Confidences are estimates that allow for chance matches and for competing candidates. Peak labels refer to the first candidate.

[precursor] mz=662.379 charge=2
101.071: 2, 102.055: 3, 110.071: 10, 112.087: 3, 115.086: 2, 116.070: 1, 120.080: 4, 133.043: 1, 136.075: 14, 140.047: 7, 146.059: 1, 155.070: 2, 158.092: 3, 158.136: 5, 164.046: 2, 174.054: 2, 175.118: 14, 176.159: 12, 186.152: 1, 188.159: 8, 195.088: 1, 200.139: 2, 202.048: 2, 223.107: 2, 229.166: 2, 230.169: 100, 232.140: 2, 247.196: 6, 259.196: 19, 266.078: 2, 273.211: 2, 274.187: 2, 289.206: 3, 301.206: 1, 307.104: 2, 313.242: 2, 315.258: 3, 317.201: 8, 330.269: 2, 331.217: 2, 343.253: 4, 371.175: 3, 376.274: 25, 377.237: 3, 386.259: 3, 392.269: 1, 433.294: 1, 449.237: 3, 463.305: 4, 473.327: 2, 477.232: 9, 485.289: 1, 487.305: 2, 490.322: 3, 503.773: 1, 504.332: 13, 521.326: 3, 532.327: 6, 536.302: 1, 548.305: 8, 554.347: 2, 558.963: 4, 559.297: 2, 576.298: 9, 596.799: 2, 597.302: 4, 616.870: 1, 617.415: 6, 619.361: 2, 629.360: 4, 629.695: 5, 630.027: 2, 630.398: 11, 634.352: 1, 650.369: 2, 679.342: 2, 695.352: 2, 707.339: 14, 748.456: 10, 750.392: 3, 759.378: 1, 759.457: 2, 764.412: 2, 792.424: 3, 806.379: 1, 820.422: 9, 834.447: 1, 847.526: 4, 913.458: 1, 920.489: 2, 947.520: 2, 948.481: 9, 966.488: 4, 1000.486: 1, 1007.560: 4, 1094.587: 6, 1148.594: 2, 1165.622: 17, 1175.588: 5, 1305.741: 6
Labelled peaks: 376.274 = y1 +K[+229.1629], 504.332 = y2 +Q, 617.415 = y3 +I, 748.456 = y4 +M, 847.526 = y5 +V, 1007.560 = y6 +C[+57.0215], 317.201 = b1 +[+229.1629]-S, 477.232 = b2 +C[+57.0215], 576.298 = b3 +V, 707.339 = b4 +M, 820.422 = b5 +I, 948.481 = b6 +Q, 487.305 = y2-NH3, 289.206 = a1, 449.237 = a2, 548.305 = a3, 679.342 = a4, 792.424 = a5, 920.489 = a6, 101.071 = Q immonium, 133.043 = C(cam) immonium, 230.169 = tag ion
Call: [+229.1629]-SC[+57.0215]VMIQK[+229.1629] - 0.99
Chemical formula: C51[13C]8H104N12[15N]2O15S2
Share of listed intensity explained: 47%
Backbone bonds with an ion: 6 of 6
Species: Nematostella vectensis
Observed mass: 1322.743 Da

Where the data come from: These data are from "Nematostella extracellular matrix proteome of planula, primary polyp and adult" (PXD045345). The sample analysed here came from Nematostella vectensis. Recorded for this sample: material: decellularized mesoglea (extracellular matrix). Protease for the digest: trypsin. These spectra were measured on Q Exactive.